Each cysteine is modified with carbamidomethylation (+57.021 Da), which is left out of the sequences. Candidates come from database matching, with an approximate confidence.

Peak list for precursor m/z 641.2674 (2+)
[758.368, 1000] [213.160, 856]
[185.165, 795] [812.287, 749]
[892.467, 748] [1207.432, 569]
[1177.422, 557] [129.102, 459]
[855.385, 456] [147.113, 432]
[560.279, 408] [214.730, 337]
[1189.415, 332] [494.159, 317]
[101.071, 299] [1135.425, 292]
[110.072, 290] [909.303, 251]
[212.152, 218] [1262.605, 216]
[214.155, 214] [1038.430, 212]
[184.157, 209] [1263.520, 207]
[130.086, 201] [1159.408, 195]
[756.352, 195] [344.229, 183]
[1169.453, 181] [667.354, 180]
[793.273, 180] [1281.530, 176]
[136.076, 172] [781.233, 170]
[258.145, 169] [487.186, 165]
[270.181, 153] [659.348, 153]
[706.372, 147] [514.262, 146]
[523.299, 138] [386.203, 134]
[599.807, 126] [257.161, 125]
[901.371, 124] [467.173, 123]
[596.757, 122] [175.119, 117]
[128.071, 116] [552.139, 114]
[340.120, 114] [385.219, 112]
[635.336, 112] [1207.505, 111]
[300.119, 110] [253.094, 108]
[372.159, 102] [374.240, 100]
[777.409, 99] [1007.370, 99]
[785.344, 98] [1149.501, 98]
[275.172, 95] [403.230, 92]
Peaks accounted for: 147.113: y1 +K, 275.172: y2 +Q, 403.230: y3 +Q, 213.160: b2 +IV, 270.181: b3 +G, 1007.370: b9, 1135.425: b10 +Q, 129.102: y1-H2O, 130.086: y1-NH3, 257.161: y2-H2O, 258.145: y2-NH3, 385.219: y3-H2O, 386.203: y3-NH3, 514.262: y4-H2O, 793.273: y6-H2O, 185.165: a2, 1281.530: parent, 101.071: Imm-Q
Leading candidate: IVGSNPEEQQK and an iron(III) ion in place of three protons (+52.911 Da), position not fixed by the fragments
Confidence: fairly high, 90%
Alternative assignments: none

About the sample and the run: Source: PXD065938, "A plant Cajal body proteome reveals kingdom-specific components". The biological material was derived from Nicotiana benthamiana. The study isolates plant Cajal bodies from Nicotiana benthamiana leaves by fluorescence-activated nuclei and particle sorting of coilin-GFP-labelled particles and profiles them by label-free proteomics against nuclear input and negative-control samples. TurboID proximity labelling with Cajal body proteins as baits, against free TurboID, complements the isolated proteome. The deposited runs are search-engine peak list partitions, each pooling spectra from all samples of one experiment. Sample conditions: material: leaf; extract: streptavidin-enriched biotinylated proteins; treatment: biotin labelling; method: Q Exactive HF, top7; pooled peak list. Proteolysis was carried out with trypsin. Where isotope peaks gave a fragment's charge, it was converted to its singly charged m/z.